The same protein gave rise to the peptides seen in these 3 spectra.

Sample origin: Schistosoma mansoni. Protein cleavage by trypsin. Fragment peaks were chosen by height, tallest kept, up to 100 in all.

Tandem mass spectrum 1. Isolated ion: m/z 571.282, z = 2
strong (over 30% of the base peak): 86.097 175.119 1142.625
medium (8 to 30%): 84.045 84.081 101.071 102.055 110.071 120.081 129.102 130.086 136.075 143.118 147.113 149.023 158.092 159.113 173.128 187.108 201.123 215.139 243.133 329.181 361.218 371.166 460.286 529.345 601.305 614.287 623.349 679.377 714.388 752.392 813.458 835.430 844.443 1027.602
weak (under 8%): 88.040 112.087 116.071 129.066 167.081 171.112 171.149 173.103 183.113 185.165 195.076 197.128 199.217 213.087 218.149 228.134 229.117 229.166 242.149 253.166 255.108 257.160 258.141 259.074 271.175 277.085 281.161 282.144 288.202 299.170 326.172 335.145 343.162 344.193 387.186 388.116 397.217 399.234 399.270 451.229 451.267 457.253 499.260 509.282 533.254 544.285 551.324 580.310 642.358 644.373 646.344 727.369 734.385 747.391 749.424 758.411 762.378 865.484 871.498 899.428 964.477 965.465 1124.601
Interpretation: LEM(ox)EYVSVR 99%
Identified fragments:
84.045 → immonium E-H2O
86.097 → immonium L/I
102.055 → immonium E
112.087 → immonium R-NH3
136.075 → immonium Y
158.092 → y1-NH3
175.119 → y1
215.139 → a2
243.133 → b2
257.160 → y2-NH3
326.172 → b3-CH4SO
344.193 → y3-NH3
361.218 → y3
460.286 → y4
623.349 → y5
734.385 → y6-H2O
752.392 → y6
835.430 → y7-CH4SO
899.428 → y7
964.477 → y8-CH4SO
Another precursor seems to contribute: DRLNDIQLR, charge 2, m/z 571.82; its peaks: y2 288.202, b4 499.260, y4 529.345, b5 614.287, y5 644.373, b6 727.369, y6 758.411, y7 871.498, y8 1027.602

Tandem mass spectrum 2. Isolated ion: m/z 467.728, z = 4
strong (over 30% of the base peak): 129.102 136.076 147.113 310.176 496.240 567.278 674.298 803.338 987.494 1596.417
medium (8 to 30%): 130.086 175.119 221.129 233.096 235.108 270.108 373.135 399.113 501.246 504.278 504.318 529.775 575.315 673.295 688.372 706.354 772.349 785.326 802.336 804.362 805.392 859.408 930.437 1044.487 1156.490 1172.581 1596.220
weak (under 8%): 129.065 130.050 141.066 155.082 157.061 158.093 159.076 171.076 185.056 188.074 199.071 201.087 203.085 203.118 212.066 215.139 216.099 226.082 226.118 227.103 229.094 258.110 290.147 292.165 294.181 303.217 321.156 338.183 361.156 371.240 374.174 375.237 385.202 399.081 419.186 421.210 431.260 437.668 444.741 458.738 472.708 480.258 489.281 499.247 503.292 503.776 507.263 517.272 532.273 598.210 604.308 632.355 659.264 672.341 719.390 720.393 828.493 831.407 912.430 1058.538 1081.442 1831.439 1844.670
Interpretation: KSNGRPEFAANEAGEYK 98%
Identified fragments:
129.102 → y1-H2O
130.086 → y1-NH3
136.076 → immonium Y
147.113 → y1
258.110 → EAG internal
290.147 → FAA internal
292.165 → y2-H2O
310.176 → y2
374.174 → PEF internal
385.202 → b7++
421.210 → y3-H2O
458.738 → b8++
496.240 → y4
529.775 → b10++
567.278 → y5
987.494 → b9
1058.538 → b10
1172.581 → b11
Another precursor seems to contribute: NNMAESLR, charge 2, m/z 467.72; its peaks: y1 175.119, b2 229.094, y3 375.237, y4 504.278, y5 575.315, y6 706.354

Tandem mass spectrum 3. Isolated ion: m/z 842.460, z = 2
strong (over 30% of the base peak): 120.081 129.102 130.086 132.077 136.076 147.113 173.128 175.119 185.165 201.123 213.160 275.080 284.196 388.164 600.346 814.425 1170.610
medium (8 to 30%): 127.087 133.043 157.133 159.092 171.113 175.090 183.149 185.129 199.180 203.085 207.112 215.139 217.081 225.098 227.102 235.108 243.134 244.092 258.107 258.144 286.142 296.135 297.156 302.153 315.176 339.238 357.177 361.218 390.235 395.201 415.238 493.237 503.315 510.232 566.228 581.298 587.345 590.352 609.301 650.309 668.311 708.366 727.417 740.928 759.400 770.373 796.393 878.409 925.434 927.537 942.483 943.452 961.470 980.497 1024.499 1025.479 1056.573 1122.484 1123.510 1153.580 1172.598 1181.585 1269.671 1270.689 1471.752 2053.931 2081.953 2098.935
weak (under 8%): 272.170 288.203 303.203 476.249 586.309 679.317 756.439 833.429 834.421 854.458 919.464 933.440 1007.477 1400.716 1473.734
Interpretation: LVAMVNELSHSISGVK 99%
Identified fragments:
129.102 → y1-H2O
130.086 → y1-NH3
147.113 → y1
185.165 → a2
213.160 → b2
258.144 → ISG internal
284.196 → b3
302.153 → VAM internal
303.203 → y3
357.177 → NEL internal
390.235 → y4
415.238 → b4
503.315 → y5
590.352 → y6
727.417 → y7
927.537 → y9
1056.573 → y10
1153.580 → y11-NH3
1170.610 → y11
1181.585 → b11
1269.671 → y12
1400.716 → y13
1471.752 → y14

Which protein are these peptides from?
Putative copii-coated vesicle membrane protein P24 (G4VE02).

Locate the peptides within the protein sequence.
KSNGRPEFAANEAGEYK (72-88), LVAMVNELSHSISGVK (127-142), LEMEYVSVR (143-151).

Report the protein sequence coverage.
They cover 42 of 198 residues (21%).